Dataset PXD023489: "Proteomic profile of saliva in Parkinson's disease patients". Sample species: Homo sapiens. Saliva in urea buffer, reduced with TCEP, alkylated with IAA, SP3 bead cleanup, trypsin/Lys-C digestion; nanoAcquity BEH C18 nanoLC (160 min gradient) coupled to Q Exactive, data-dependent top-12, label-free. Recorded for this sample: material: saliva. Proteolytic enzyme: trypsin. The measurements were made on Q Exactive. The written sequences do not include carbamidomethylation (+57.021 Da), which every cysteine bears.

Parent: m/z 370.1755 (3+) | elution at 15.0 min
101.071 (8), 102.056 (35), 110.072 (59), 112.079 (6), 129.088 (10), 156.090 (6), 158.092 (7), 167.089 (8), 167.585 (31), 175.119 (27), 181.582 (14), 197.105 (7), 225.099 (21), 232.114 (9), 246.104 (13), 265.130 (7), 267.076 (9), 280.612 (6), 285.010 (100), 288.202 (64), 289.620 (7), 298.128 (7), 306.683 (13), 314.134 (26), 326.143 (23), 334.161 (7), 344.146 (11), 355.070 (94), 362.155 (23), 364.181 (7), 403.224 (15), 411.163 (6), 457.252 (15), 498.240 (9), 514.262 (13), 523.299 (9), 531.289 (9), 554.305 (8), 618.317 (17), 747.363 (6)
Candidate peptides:
* HSHESQDLR 99%
Modifications: none; Chemical formula: C44H69N17O17; Calculated mass: 1107.5057 Da; Precursor mass error: -1.0 ppm; Backbone bonds with an ion: 6 of 8; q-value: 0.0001; Protein: Histidine-rich glycoprotein (HRG, P04196); Residues: 112-120; Taxon: Homo sapiens; Residues the ladder does not order: H1-S2, Q6-D7
Annotated peaks: 101.071 [Imm-Q]; 102.056 [Imm-E]; 110.072 [Imm-H]; 158.092 [y1-NH3]; 175.119 [y1]; 181.582 [b3(2+)]; 197.105 [a2]; 225.099 [b2]; 246.104 [b4(2+)]; 280.612 [b5-H2O(2+)]; 288.202 [y2]; 289.620 [b5(2+)]; 334.161 [a3]; 344.146 [b3-H2O]; 362.155 [b3]; 411.163 [b7(2+)]; 514.262 [y4-NH3]; 531.289 [y4]; 618.317 [y5]; 747.363 [y6]